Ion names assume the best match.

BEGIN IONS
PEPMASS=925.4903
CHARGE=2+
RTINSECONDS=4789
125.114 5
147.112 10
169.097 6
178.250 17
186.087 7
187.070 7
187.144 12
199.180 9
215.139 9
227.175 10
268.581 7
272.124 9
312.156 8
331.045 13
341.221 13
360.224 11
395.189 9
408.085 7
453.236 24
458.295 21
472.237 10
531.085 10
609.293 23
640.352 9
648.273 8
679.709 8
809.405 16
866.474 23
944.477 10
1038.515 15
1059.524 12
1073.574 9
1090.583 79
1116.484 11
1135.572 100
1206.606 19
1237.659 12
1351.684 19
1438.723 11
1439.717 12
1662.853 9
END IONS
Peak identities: 147.112 y1 +K; 472.237 y4 +GHM; 609.293 y5 +H; 809.405 y7 +TV; 1090.583 y10 +PAI; 1237.659 y11 +F; 1351.684 y12 +N; 1438.723 y13 +S; 227.175 b2 +LL; 341.221 b3 +N; 453.236 y8-NH3++; 1073.574 y10-NH3; 199.180 a2; 1439.717 y13 isotope
Ranked matches:
1. LLNASNFPAITVHGHMK, very strong
Modifications: none; Formula: C83H132N24O22S; Calculated mass: 1848.9669 Da; Precursor error: -0.4 ppm; Matched intensity: 40%; Bonds covered: 10 of 16; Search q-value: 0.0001; Residues the ladder does not order: P8-I10, T11-V12, G14-M16

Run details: Conditions of this sample: organism: Saccharomyces cerevisiae. Enzyme: trypsin. For these spectra the fragmentation method was HCD.